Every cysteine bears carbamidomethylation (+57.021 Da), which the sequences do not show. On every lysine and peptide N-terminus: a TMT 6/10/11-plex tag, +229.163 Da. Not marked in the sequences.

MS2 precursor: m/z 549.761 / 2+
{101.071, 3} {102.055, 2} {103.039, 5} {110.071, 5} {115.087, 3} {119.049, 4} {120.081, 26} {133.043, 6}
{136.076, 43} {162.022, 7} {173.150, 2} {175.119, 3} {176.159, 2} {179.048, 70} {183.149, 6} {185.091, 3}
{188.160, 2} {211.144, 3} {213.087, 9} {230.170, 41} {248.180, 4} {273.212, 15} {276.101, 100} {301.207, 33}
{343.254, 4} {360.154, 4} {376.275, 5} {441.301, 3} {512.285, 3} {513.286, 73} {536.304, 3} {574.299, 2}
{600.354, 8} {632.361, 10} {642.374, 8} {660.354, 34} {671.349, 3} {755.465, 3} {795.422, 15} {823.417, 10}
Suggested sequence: APDFYPC
Match confidence: highly likely, 95%
Also possible: none
Formula: C48[13C]4H72N9[15N]O14S | Theoretical neutral mass: 1097.5055 Da | Organism: Equus caballus | Observed mass: 1097.507 Da
Explained peaks:
{101.071, 3} [?] {102.055, 2} [?] {103.039, 5} [?] {110.071, 5} [?] {115.087, 3} [?] {119.049, 4} [?] {120.081, 26} [F immonium] {133.043, 6} [C(cam) immonium]
{136.076, 43} [Y immonium] {162.022, 7} [?] {173.150, 2} [?] {175.119, 3} [?] {176.159, 2} [?] {179.048, 70} [y1] {183.149, 6} [?] {185.091, 3} [int(PD-CO)]
{188.160, 2} [?] {211.144, 3} [?] {213.087, 9} [int(PD)] {230.170, 41} [intact tag] {248.180, 4} [?] {273.212, 15} [a1] {276.101, 100} [y2] {301.207, 33} [b1]
{343.254, 4} [?] {360.154, 4} [int(PDF)] {376.275, 5} [?] {441.301, 3} [?] {512.285, 3} [?] {513.286, 73} [b3] {536.304, 3} [?] {574.299, 2} [?]
{600.354, 8} [?] {632.361, 10} [a4] {642.374, 8} [?] {660.354, 34} [b4] {671.349, 3} [?] {755.465, 3} [?] {795.422, 15} [a5] {823.417, 10} [b5]

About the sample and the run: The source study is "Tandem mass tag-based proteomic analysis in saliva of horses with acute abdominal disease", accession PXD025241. Sampled organism(s): Equus caballus. Conditions of this sample: material: saliva; mixed conditions: acute abdominal disease and healthy horses with pooled internal standard. Protease used: trypsin. Note that the instrument was Q Exactive Plus.